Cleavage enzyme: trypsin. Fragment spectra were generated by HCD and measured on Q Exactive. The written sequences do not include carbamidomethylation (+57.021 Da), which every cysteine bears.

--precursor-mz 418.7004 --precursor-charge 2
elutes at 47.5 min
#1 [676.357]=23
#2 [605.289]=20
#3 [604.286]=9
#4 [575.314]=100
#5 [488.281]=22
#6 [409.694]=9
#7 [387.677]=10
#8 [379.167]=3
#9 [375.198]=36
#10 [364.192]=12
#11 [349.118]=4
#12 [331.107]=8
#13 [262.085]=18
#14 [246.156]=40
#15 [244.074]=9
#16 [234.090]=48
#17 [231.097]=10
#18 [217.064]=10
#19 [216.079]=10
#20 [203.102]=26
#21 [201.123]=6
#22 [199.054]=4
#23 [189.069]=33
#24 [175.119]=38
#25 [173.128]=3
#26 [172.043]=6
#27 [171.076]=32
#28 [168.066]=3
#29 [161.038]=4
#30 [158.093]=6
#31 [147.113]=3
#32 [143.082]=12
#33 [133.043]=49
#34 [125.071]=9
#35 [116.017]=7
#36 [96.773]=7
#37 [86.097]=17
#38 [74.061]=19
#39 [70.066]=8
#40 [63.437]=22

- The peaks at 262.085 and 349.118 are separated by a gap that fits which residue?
  Peak-to-peak difference 87.033; matches serine (S), residue mass 87.032.

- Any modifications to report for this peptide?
  No modifications to list.

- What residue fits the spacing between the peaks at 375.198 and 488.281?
  A residue mass of 113.084, that of leucine or isoleucine (L/I), matches the observed gap of 113.083.

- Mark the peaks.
  175.119 is y1+, 246.156 is y2+, 375.198 is y3+, 488.281 is y4+, 575.314 is y5+, 676.357 is y6+, 262.085 is b2+, 349.118 is b3+, 158.093 is y1-NH3+, 244.074 is b2-H2O+, 331.107 is b3-H2O+, 133.043 is a1+, 234.090 is a2+, 409.694 is parent-H2O++, 173.128 is internal SL-CO, 201.123 is internal SL, 74.061 is T immonium, 86.097 is L/I immonium

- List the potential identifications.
  CTSLEAR
Confidence: secure